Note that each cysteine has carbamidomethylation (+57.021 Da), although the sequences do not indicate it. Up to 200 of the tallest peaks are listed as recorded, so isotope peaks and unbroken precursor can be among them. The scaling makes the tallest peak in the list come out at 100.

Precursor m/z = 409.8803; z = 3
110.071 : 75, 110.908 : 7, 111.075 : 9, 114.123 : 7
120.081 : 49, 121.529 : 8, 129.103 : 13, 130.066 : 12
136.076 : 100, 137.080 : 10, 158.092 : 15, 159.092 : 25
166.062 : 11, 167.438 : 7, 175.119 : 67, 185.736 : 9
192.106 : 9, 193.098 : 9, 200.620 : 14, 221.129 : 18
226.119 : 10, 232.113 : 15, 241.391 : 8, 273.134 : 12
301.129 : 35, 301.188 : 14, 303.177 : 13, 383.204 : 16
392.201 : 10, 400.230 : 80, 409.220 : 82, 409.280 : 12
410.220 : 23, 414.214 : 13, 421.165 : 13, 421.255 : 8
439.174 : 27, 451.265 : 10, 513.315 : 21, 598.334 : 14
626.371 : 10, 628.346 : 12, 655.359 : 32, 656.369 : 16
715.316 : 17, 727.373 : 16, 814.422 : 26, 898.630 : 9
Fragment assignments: 136.08 imm Y; 400.23 y3+; 110.07 imm H; 175.12 y1+; 301.13 int YH; 439.17 int HWD; 814.42 y6+; 159.09 imm W; 513.32 y4+; 715.32 b5+; 383.20 y3-NH3+; 158.09 y1-NH3+; 200.62 y3++; 414.21 b3+; 303.18 y2+; 273.13 int YH-CO; 628.35 y5+; 137.08 imm Y isotope; 226.12 int PQ; 192.11 y3-NH3++; 111.08 imm H isotope
Ranked matches:
1. LYHWDLPQR	0.99
PTMs: none; Chemical formula: C58H82N16O14; Theoretical neutral mass: 1226.6196 Da; Share of listed intensity explained: 58%; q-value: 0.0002; Peptide ends: one end was not made by the enzyme; Order not shown by the fragments: L1-H3

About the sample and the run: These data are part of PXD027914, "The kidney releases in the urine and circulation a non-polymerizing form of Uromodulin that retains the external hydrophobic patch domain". The sample was sourced from Homo sapiens. The sample: material: urine; method: Orbitrap Exploris 480, FAIMS 3 compensation voltages, 180 min gradient. Proteins were cut into peptides with trypsin. Fragmentation used: HCD.